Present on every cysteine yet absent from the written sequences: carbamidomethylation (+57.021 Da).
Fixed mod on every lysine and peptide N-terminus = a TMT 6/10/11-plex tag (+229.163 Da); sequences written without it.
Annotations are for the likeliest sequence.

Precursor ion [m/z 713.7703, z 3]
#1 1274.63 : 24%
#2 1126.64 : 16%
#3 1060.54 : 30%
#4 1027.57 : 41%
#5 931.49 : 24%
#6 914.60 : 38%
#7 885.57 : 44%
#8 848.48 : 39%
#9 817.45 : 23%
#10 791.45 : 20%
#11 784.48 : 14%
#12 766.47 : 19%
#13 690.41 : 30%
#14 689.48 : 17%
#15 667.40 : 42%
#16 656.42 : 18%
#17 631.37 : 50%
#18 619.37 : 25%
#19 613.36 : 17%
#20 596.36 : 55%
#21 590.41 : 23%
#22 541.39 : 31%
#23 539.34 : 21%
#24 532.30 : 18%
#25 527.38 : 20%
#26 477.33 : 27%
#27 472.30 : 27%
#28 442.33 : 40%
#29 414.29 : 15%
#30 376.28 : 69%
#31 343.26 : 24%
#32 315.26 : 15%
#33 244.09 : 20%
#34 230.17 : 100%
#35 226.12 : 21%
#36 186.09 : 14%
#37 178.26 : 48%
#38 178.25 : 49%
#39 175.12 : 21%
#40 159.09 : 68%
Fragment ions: y1 +K at 376.28, y2 +T at 477.33, y3 +L at 590.41, y4 +V at 689.48, y6 +PQ at 914.60, b2 +AL at 414.29, b3 +L at 527.38, b4 +E at 656.42, b5 +Q at 784.48, b8 +GEG at 1027.57, b9 +V at 1126.64, b5-H2O at 766.47, internal-GEG at 244.09, intact tag at 230.17
Ranking:
1) ALLEQGEGVVPQVLTK [98%]
Modifications: only the fixed ones
Molecular formula: C91[13C]8H169N21[15N]2O28
Calculated monoisotopic mass: 2138.2717 Da
Mass error: +8.1 ppm
Intensity explained: 35%
Bond coverage: 11 of 15
Taxon: Desulfitobacterium hafniense
Observed mass: 2138.289 Da
Cleavage: one end was not made by the enzyme
Stretches of unproven order: A1-L2, G6-G8, P11-Q12

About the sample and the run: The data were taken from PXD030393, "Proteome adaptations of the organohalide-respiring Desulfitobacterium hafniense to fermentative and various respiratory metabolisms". The sample is from Desulfitobacterium hafniense DCB-2. Experimental condition: strain: DCB-2; material: cells; extract: OFF-Gel peptide fraction; fraction: 02. The protein sample was treated with trypsin for digestion. For these measurements the instrument was Orbitrap Fusion Lumos and fragmentation was done by HCD.